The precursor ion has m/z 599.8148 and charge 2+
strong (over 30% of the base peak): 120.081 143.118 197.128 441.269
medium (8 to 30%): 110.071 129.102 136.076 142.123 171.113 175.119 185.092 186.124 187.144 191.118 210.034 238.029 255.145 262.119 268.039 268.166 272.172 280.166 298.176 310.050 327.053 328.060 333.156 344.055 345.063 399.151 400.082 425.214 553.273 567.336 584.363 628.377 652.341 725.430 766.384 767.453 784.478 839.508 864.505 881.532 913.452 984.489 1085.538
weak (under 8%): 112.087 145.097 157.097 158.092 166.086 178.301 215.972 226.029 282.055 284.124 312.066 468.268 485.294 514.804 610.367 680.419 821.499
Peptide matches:
1. ITAFNVQYSR [very strong]
Calculated monoisotopic mass: 1197.6142 Da
Matched intensity: 35%
Bonds covered: 8 of 9
Taxon: Scylla paramamosain
Precursor neutral mass: 1197.615 Da
Residues whose order the peaks leave open: Y8-S9
Peaks accounted for:
imm(R-NH3): 112.09
imm(F): 120.08
imm(Y): 136.08
y1-NH3+: 158.09
y1+: 175.12
a2+: 187.14
b2-H2O+: 197.13
b3-H2O+: 268.17
internal AFN: 333.16
y3+: 425.21
y4+: 553.27
y5+: 652.34
y6+: 766.38
y7+: 913.45
y8+: 984.49
y9+: 1085.54

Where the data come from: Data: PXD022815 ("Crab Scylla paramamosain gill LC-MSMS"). Sample source (organism): Scylla paramamosain. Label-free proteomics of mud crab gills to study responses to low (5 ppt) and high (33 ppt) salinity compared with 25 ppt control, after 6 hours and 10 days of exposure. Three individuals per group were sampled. Protease for the digest: trypsin. Tandem mass spectra were obtained on Orbitrap Fusion Lumos by means of HCD fragmentation.